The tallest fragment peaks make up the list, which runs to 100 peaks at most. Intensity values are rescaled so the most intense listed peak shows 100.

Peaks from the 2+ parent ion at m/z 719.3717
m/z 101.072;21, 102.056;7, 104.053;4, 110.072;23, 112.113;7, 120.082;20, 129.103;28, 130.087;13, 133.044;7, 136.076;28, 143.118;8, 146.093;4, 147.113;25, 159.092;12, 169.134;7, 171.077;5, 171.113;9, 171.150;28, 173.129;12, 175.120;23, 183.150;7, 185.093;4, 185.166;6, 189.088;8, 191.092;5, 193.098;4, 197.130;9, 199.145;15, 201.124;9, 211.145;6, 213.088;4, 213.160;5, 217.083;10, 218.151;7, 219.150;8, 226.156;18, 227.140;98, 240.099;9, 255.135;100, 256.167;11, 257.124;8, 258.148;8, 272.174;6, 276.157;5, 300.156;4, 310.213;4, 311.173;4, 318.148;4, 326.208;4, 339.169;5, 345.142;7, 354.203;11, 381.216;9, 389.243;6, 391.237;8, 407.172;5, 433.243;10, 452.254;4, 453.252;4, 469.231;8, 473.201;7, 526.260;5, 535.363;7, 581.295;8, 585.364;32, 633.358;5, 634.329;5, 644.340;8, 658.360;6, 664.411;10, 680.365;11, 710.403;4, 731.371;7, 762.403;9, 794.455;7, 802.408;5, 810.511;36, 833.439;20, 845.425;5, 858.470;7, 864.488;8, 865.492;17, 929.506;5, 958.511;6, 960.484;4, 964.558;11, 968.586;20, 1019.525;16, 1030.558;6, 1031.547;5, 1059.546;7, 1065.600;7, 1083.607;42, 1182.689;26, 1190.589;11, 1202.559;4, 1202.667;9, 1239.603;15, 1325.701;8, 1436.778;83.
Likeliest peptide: VVGYWAETVTNAK
Confidence in the match: 99%
PTMs: none | Molecular formula: C66H100N16O20 | Error: -0.8 ppm | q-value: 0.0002 | Protein: N-substituted formamide deformylase (nfdA, A0ABY3YWW7) | Order not fixed by the main ion series: T8-V9, T10-N11
What each peak is:
- Imm-E, 102.06
- y1-H2O, 129.10
- y1-NH3, 130.09
- Imm-Y, 136.08
- y1, 147.11
- Imm-W, 159.09
- a2, 171.15
- b2, 199.15
- y2-NH3, 201.12
- y2, 218.15
- b3, 256.17
- y4, 433.24
- y6, 633.36
- y7, 762.40
- y8, 833.44
- y9, 1019.53
- y11, 1239.60

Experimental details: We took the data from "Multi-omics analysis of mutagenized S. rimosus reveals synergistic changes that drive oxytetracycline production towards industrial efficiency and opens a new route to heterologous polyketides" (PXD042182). Sample origin: Streptomyces rimosus subsp. rimosus. Experimental condition: material: cells. The proteins had been digested by trypsin. The data come from Q Exactive HF. Where isotope peaks gave a fragment's charge, it was converted to its singly charged m/z.